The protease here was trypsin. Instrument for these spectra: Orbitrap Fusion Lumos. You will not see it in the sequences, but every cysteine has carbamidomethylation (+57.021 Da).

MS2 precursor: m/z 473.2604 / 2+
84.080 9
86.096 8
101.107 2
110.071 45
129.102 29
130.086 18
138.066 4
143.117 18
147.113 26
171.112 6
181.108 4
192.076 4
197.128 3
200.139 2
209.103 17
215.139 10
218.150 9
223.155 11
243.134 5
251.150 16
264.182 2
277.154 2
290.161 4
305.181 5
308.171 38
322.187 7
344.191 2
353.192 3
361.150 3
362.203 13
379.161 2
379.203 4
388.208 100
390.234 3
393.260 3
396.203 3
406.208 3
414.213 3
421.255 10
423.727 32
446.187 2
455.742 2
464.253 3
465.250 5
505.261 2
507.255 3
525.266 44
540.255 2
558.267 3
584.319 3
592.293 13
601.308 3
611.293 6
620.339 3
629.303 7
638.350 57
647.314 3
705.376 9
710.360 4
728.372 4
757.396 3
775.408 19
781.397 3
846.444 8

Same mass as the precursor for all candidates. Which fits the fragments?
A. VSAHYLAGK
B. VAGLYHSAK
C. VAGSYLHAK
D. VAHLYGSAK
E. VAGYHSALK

The answer is D. In terms of matched b and y ions, the counts are 4 for A, 9 for B, 8 for C, 15 for D and 6 for E.

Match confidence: 99%
Annotation:
84.080 → Imm-K-NH3
86.096 → Imm-L/I
101.107 → Imm-K
110.071 → Imm-H
129.102 → y1-H2O
130.086 → y1-NH3
143.117 → a2
147.113 → y1
171.112 → b2
181.108 → internal AH-CO
200.139 → y2-H2O
209.103 → internal AH
218.150 → y2
223.155 → internal HL-CO
251.150 → internal HL
277.154 → internal LY
290.161 → b3-H2O
305.181 → y3
308.171 → b3
322.187 → internal AHL
344.191 → y4-H2O
362.203 → y4
379.161 → internal YGSA
379.203 → y7-H2O^2
388.208 → y7^2
393.260 → a4
414.213 → internal HLY
421.255 → b4
423.727 → y8^2
464.253 → precursor-H2O^2
507.255 → y5-H2O
525.266 → y5
584.319 → b5
620.339 → y6-H2O
638.350 → y6
710.360 → b7-H2O
728.372 → b7
757.396 → y7-H2O
775.408 → y7
781.397 → b8-H2O
846.444 → y8
Probably mixed in: ELISDKDK (2+, m/z 474.25): b2 243.134, y3 390.234, y4 505.261, y5 592.293, y6 705.376